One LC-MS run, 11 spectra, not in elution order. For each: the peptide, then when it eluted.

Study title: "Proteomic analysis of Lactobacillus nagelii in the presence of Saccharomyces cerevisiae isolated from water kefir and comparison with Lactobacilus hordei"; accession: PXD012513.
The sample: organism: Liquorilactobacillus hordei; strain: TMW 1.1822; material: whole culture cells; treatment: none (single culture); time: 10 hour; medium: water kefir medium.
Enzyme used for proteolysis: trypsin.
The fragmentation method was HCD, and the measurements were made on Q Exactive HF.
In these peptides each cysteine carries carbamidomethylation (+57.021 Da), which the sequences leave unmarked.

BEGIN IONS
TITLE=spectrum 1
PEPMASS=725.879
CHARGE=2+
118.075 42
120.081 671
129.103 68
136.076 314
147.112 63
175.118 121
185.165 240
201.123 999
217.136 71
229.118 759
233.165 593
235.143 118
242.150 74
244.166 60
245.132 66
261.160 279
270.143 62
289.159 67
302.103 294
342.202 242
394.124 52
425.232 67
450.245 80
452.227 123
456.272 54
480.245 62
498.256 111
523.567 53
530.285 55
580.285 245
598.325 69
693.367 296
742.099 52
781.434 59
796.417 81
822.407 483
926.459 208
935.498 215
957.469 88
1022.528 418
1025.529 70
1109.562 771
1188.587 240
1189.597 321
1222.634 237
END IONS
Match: DIISSLELQYNR 99%
Matched peaks:
136.076 → imm(Y)
175.118 → y1
201.123 → a2
229.118 → b2
242.150 → int(LQ)
289.159 → y2
342.202 → b3
452.227 → y3
498.256 → b5-H2O
580.285 → y4
693.367 → y5
822.407 → y6
935.498 → y7
1022.528 → y8
1109.562 → y9
1222.634 → y10
Recorded at 98.4 min

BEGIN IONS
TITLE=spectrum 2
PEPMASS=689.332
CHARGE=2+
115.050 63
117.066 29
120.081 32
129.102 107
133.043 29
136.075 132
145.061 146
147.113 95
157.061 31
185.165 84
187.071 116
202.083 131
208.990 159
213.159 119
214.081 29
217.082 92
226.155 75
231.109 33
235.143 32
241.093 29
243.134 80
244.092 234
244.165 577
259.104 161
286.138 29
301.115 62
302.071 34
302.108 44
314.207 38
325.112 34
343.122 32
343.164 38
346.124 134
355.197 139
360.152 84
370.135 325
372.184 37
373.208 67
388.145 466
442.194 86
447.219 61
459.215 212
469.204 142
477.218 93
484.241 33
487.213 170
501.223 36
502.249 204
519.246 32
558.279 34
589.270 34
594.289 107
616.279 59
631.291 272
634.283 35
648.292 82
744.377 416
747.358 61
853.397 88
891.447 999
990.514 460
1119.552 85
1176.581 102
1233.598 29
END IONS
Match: SGGGEVFLEEEPK 99%
Matched peaks:
115.050 → int(GG)
117.066 → a2
120.081 → imm(F)
129.102 → y1-H2O
145.061 → b2
147.113 → y1
187.071 → int(GE)
202.083 → b3
226.155 → y2-H2O
231.109 → a4
241.093 → b4-H2O
243.134 → int(LE)
244.092 → int(GGE)
244.165 → y2
259.104 → b4
286.138 → int(GEV)
301.115 → int(GGGE)
343.164 → int(GGEV)
355.197 → y3-H2O
360.152 → a5
370.135 → b5-H2O
373.208 → y3
388.145 → b5
469.204 → b6-H2O
484.241 → y4-H2O
487.213 → b6
502.249 → y4
519.246 → int(FLEE)
631.291 → y5
634.283 → b7
744.377 → y6
747.358 → b8
891.447 → y7
990.514 → y8
1119.552 → y9
1176.581 → y10
1233.598 → y11
Recorded at 63.3 min

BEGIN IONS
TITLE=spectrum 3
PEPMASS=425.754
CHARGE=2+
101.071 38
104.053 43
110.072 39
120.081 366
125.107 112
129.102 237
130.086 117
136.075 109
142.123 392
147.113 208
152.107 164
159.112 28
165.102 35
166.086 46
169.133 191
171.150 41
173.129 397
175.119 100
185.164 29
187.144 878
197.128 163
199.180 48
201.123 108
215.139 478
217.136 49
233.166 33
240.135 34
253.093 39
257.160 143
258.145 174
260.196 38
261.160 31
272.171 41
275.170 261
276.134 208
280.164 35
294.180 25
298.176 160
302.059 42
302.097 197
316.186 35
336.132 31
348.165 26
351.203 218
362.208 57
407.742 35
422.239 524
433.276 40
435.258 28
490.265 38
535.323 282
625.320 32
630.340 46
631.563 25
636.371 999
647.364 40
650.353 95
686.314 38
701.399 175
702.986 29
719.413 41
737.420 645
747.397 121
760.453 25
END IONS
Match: LTTLFQK 99%
Matched peaks:
101.071 → imm(Q)
120.081 → imm(F)
129.102 → y1-H2O
130.086 → y1-NH3
147.113 → y1
187.144 → a2
197.128 → b2-H2O
215.139 → b2
233.166 → int(LF-CO)
257.160 → y2-H2O
258.145 → y2-NH3
261.160 → int(LF)
275.170 → y2
276.134 → int(FQ)
298.176 → b3-H2O
316.186 → b3
362.208 → int(TLF)
422.239 → y3
490.265 → int(TLFQ)
535.323 → y4
636.371 → y5
719.413 → y6-H2O
737.420 → y6
Recorded at 61.0 min

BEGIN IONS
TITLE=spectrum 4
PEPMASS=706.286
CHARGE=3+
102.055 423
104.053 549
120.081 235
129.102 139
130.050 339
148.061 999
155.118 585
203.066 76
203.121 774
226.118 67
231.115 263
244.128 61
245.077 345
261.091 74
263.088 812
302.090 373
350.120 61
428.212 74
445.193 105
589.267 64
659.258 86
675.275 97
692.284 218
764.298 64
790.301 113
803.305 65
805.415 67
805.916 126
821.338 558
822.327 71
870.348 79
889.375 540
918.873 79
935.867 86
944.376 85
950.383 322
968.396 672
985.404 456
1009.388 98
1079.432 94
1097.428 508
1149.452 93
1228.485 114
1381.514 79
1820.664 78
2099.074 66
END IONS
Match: VMDKDGNEMEFERDSADE 99%
Matched peaks:
102.055 → imm(E)
104.053 → imm(M)
120.081 → imm(F)
130.050 → y1-H2O
148.061 → y1
203.066 → int(DS)
203.121 → a2
231.115 → b2
244.128 → int(DK)
245.077 → y2-H2O
261.091 → int(EM)
263.088 → y2
445.193 → b8++
589.267 → b5
692.284 → y6
803.305 → y7-H2O
821.338 → y7
889.375 → b8
918.873 → b16-H2O++
950.383 → y8-H2O
968.396 → y8
985.404 → b17++
1009.388 → y17++
1079.432 → y9-H2O
1097.428 → y9
1149.452 → b10
1228.485 → y10
Recorded at 51.8 min

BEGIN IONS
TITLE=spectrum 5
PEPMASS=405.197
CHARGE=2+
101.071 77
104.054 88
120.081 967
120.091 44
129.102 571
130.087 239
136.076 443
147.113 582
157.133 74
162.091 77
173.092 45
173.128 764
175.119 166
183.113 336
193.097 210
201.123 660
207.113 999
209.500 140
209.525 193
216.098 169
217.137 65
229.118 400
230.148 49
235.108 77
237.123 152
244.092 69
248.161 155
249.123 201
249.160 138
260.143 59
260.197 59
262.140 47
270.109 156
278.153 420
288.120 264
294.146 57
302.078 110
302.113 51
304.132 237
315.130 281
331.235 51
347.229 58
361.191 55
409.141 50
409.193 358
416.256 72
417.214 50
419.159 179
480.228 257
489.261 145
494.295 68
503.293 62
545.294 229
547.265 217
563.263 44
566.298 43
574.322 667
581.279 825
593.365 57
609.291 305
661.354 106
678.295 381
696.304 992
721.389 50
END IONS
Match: LDTAMMK 99%
Matched peaks:
104.054 → imm(M)
129.102 → y1-H2O
130.087 → y1-NH3
147.113 → y1
201.123 → a2
229.118 → b2
260.143 → y2-H2O
270.109 → int(DTA-H2O)
278.153 → y2
288.120 → int(DTA)
304.132 → int(TAM)
409.193 → y3
419.159 → int(DTAM)
480.228 → y4
563.263 → y5-H2O
581.279 → y5
678.295 → y6-H2O
696.304 → y6
Recorded at 42.5 min

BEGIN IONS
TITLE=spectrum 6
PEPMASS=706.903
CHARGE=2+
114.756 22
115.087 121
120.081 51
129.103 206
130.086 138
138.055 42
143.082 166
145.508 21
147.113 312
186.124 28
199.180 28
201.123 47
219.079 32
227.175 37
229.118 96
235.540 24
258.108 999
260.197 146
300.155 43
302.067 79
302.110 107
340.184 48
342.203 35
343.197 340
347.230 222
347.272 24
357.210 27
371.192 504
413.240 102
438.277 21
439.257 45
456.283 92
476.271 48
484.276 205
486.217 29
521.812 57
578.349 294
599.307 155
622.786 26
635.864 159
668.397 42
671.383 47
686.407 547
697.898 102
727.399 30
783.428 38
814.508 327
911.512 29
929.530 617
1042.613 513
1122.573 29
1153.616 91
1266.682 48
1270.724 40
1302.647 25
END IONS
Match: AADLLDKPLESLK 99%
Matched peaks:
115.087 → a2
129.103 → y1-H2O
130.086 → y1-NH3
143.082 → b2
147.113 → y1
199.180 → int(LL-CO)
201.123 → int(SL)
227.175 → int(LL)
229.118 → int(DL)
258.108 → b3
260.197 → y2
300.155 → int(ADL)
340.184 → int(PLE)
342.203 → int(DLL)
343.197 → a4
347.230 → y3
371.192 → b4
413.240 → int(ADLL)
456.283 → a5
476.271 → y4
484.276 → b5
521.812 → y9++
578.349 → y10++
599.307 → b6
635.864 → y11++
668.397 → y6-H2O
671.383 → y12++
686.407 → y6
697.898 → p-H2O++
727.399 → b7
814.508 → y7
911.512 → y8-H2O
929.530 → y8
1042.613 → y9
1153.616 → b11
1266.682 → b12
1270.724 → y11
Recorded at 79.4 min

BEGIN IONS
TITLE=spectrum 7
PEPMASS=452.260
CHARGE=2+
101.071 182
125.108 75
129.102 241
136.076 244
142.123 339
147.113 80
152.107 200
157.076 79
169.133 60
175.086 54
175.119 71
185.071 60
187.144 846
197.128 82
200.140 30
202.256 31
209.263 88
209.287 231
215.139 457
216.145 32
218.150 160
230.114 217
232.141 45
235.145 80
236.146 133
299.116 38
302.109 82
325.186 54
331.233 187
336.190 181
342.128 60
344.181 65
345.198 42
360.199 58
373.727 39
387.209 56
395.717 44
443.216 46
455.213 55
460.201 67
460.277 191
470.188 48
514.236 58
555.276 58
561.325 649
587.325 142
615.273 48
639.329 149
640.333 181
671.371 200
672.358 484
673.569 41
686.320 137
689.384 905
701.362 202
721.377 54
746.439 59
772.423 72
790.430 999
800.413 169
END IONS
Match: LTQTELAK 99%
Matched peaks:
101.071 → imm(Q)
129.102 → y1-H2O
147.113 → y1
187.144 → a2
197.128 → b2-H2O
200.140 → y2-H2O
215.139 → b2
216.145 → b2 iso1
218.150 → y2
230.114 → int(TQ)
325.186 → b3-H2O
331.233 → y3
336.190 → y6-H2O++
344.181 → int(TEL)
345.198 → y6++
387.209 → y7-NH3++
395.717 → y7++
460.201 → int(TQTE)
460.277 → y4
555.276 → b5-H2O
561.325 → y5
671.371 → y6-H2O
672.358 → y6-NH3
689.384 → y6
772.423 → y7-H2O
790.430 → y7
Recorded at 32.6 min

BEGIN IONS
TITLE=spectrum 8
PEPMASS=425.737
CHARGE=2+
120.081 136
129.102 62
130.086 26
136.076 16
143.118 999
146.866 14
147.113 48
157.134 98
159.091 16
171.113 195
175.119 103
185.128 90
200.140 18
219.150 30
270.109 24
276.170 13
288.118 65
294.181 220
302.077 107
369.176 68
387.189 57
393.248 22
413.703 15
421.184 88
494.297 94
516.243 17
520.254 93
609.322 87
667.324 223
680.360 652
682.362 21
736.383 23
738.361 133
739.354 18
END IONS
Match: GIADTVFK 99%
Matched peaks:
120.081 → imm(F)
129.102 → y1-H2O
130.086 → y1-NH3
143.118 → a2
147.113 → y1
171.113 → b2
270.109 → int(ADT-H2O)
276.170 → y2-H2O
288.118 → int(ADT)
294.181 → y2
387.189 → int(ADTV)
393.248 → y3
494.297 → y4
609.322 → y5
680.360 → y6
Probable co-eluting peptide: IAFVMDR (2+, m/z 426.22): y1 175.119, b2 185.128, y3 421.184, y4 520.254, y5 667.324, y6 738.361
Recorded at 65.9 min

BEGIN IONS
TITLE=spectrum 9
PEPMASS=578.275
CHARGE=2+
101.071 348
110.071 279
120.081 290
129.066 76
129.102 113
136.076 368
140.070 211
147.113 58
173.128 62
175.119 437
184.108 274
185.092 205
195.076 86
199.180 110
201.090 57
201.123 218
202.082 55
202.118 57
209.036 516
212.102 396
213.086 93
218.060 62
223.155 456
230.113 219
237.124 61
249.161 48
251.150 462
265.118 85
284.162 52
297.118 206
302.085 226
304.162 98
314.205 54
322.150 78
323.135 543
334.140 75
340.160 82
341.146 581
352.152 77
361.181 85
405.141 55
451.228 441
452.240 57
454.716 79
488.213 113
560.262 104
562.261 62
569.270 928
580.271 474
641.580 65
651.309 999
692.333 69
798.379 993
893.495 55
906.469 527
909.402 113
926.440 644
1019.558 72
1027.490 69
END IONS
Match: QTQFAEFER 99%
Matched peaks:
101.071 → a1
120.081 → imm(F)
175.119 → y1
202.118 → a2
212.102 → b2-H2O
213.086 → b2-NH3
230.113 → b2
304.162 → y2
340.160 → b3-H2O
341.146 → b3-NH3
451.228 → y3
454.716 → y7-H2O++
488.213 → b4-NH3
562.261 → y4-H2O
569.270 → p-H2O++
580.271 → y4
651.309 → y5
798.379 → y6
909.402 → y7-NH3
926.440 → y7
1027.490 → y8
Recorded at 58.6 min

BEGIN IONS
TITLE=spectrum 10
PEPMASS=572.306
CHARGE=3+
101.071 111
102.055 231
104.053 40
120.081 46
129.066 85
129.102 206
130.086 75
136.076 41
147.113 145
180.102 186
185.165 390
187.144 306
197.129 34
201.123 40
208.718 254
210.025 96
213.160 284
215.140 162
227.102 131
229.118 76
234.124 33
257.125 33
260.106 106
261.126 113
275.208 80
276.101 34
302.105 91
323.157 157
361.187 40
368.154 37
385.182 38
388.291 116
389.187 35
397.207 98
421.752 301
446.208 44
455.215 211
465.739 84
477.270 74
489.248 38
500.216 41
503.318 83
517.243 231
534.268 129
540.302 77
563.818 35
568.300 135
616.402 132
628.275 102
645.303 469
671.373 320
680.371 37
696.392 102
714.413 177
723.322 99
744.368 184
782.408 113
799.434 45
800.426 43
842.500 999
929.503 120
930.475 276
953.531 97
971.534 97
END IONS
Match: IM(ox)QGAQVEPEIDLKK 99%
Matched peaks:
101.071 → imm(Q)
102.055 → imm(E)
104.053 → imm(M)
129.102 → y1-H2O
130.086 → y1-NH3
147.113 → y1
197.129 → b2-CH4SO
257.125 → int(QGA)
261.126 → b2
275.208 → y2
361.187 → a3
385.182 → int(QGAQ)
388.291 → y3
389.187 → b3
421.752 → y7++
446.208 → b4
455.215 → int(VEPE)
477.270 → y8-H2O++
489.248 → a5
500.216 → b5-NH3
503.318 → y4
517.243 → b5
568.300 → int(PEIDL)
616.402 → y5
628.275 → b6-NH3
645.303 → b6
680.371 → b7-CH4SO
696.392 → int(PEIDLK)
744.368 → b7
842.500 → y7
953.531 → y8-H2O
971.534 → y8
Recorded at 54.4 min

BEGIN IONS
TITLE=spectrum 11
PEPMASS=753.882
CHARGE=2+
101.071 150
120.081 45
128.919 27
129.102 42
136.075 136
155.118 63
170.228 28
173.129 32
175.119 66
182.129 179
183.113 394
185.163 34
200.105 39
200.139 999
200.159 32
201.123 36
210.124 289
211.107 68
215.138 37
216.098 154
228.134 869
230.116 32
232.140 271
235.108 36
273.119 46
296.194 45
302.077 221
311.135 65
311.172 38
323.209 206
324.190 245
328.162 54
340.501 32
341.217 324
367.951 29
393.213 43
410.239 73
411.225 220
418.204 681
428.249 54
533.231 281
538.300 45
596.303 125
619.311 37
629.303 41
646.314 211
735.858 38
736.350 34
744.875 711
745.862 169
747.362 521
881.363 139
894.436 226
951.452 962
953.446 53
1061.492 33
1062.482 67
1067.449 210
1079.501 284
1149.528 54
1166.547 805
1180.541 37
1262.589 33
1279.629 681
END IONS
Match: QVLSQGFTLDGEGR 99%
Matched peaks:
101.071 → a1
120.081 → imm(F)
173.129 → int(LS-CO)
175.119 → y1
183.113 → int(LS-H2O)
200.139 → a2
201.123 → int(LS)
210.124 → b2-H2O
211.107 → b2-NH3
215.138 → int(TL)
216.098 → int(SQ)
228.134 → b2
232.140 → y2
273.119 → int(SQG)
323.209 → b3-H2O
324.190 → b3-NH3
341.217 → b3
410.239 → b4-H2O
411.225 → b4-NH3
418.204 → y4
428.249 → b4
533.231 → y5
538.300 → b5-H2O
596.303 → b6-NH3
646.314 → y6
744.875 → p-H2O++
747.362 → y7
894.436 → y8
951.452 → y9
1061.492 → y10-H2O
1062.482 → y10-NH3
1079.501 → y10
1149.528 → y11-NH3
1166.547 → y11
1262.589 → y12-NH3
1279.629 → y12
Recorded at 73.2 min